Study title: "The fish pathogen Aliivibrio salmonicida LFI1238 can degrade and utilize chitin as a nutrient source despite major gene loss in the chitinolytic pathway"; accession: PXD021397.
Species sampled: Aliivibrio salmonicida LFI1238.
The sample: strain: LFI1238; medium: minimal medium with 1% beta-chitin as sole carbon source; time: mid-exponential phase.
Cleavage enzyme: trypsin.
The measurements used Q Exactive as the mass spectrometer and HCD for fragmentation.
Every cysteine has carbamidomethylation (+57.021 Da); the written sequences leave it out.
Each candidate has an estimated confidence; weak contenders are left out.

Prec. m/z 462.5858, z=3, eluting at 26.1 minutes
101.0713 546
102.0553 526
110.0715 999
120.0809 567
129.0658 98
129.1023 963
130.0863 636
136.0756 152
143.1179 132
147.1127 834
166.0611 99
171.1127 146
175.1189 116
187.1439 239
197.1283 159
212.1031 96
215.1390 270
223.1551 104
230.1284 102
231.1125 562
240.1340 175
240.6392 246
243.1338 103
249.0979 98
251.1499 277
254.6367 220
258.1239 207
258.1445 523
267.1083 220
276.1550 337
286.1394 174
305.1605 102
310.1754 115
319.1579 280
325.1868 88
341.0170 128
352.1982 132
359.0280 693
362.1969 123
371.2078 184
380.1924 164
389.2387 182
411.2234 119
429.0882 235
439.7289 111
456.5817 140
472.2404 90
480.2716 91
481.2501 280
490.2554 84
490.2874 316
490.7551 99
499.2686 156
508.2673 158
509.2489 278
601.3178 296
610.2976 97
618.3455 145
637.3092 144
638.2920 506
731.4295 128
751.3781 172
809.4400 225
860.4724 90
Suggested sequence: QFLHEIQTLEK (almost certain, 99%)
Modifications: none | Chemical formula: C63H100N16O19 | Matched intensity: 71% | Bonds covered: 7 of 10 | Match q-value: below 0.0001 | Species: Aliivibrio salmonicida | Order not fixed by the main ion series: Q1-H4
Ions assigned: y1+ (147.1127); y2+ (276.1550); y3+ (389.2387); y4+ (490.2874); y5+ (618.3455); y6+ (731.4295); y7+ (860.4724); y1-H2O+ (129.1023); y1-NH3+ (130.0863); y2-H2O+ (258.1445); y5-NH3+ (601.3178); b2-H2O+ (258.1239); b3-H2O+ (371.2078); b4-H2O+ (508.2673); b4-NH3+ (509.2489); b4-H2O++ (254.6367); b5-H2O+ (637.3092); b5-NH3+ (638.2920); b5-H2O++ (319.1579); b6-NH3+ (751.3781); b7-H2O++ (439.7289); b8-H2O++ (490.2554); a1+ (101.0713); precursor-H2O+++ (456.5817); int(TL-CO) (187.1439); int(TL-H2O) (197.1283); int(TL) (215.1390); int(LH-CO) (223.1551); int(EI) (243.1338); int(HE-H2O) (249.0979); int(LH) (251.1499); int(HE) (267.1083); int(LHE) (380.1924); int(EIQT) (472.2404); imm. E (102.0553); imm. H (110.0715); imm. F (120.0809); b8-H2O++ isotope (490.7551)